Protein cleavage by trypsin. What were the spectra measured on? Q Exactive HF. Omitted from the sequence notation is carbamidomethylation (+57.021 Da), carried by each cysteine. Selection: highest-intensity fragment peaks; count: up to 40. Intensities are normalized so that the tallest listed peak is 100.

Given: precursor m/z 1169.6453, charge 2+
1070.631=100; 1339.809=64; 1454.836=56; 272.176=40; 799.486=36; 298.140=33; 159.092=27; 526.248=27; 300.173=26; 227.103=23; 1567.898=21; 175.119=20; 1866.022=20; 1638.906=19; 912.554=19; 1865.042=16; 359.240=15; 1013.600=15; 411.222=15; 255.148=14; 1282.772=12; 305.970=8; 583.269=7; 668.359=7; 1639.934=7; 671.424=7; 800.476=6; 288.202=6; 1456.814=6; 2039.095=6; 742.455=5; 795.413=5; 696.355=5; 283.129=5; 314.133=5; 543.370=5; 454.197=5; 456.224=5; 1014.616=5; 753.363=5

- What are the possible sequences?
  WLSSPEALDGIVGTLGAQALALR
Reliability: confident

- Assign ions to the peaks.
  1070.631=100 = y11; 1339.809=64 = y14; 1454.836=56 = y15; 272.176=40 = a2; 799.486=36 = y8; 298.140=33 = internal PEA; 159.092=27 = imm(W); 526.248=27 = internal PEALD; 300.173=26 = b2; 227.103=23 = internal PE; 1567.898=21 = y16; 175.119=20 = y1; 1866.022=20 = ?; 1638.906=19 = ?; 912.554=19 = y9; 1865.042=16 = y19; 359.240=15 = y3; 1013.600=15 = y10; 411.222=15 = internal PEAL; 255.148=14 = ?; 1282.772=12 = y13; 305.970=8 = ?; 583.269=7 = internal PEALDG; 668.359=7 = ?; 1639.934=7 = ?; 671.424=7 = y6; 800.476=6 = ?; 288.202=6 = y2; 1456.814=6 = ?; 2039.095=6 = y21; 742.455=5 = y7; 795.413=5 = ?; 696.355=5 = ?; 283.129=5 = ?; 314.133=5 = internal SPE; 543.370=5 = y5; 454.197=5 = ?; 456.224=5 = b4-H2O; 1014.616=5 = ?; 753.363=5 = b7-H2O

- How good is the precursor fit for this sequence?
  The calculated m/z comes out at 1169.6419, for an error of +2.9 ppm.

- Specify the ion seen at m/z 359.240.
  m/z 359.240 is labelled y3, which refers to the last 3 residues (ALR), charge 1+.

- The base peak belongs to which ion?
  The signal at m/z 1070.631 is annotated y11: the last 11 residues (GTLGAQALALR), charge 1+.

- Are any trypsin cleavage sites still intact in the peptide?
  Count: 0.